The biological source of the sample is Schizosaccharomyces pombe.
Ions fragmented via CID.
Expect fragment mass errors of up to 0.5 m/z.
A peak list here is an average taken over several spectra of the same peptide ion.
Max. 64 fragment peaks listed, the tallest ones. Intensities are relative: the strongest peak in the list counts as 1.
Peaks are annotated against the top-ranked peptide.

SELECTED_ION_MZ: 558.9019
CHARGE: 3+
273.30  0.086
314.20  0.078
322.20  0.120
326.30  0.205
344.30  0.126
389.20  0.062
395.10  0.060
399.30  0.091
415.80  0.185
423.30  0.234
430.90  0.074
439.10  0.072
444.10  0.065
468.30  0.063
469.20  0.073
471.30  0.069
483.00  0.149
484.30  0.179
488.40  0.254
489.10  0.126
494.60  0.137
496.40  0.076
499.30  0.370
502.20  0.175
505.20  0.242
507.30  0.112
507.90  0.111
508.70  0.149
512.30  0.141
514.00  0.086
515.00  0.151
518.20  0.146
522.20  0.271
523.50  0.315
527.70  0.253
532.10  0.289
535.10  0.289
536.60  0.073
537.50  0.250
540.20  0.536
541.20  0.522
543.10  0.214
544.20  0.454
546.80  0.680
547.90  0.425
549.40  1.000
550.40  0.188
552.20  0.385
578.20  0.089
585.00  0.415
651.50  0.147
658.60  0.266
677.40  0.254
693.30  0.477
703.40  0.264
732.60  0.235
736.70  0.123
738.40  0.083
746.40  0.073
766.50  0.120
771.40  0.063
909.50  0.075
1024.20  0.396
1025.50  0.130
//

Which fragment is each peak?
y9(2+) 549.40; b7 693.30; y10(2+) 585.00; b10 1024.20; y4 552.20; b13(2+) 677.40; y3 423.30; y5(2+) or b4-H2O 326.30; y5 651.50; b4 344.30; b5-H2O 489.10; y2 322.20; b5 507.30; b6 578.20; b3 273.30; b9 909.50

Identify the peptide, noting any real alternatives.
SGQAYADDTDVETM(ox)R (99%)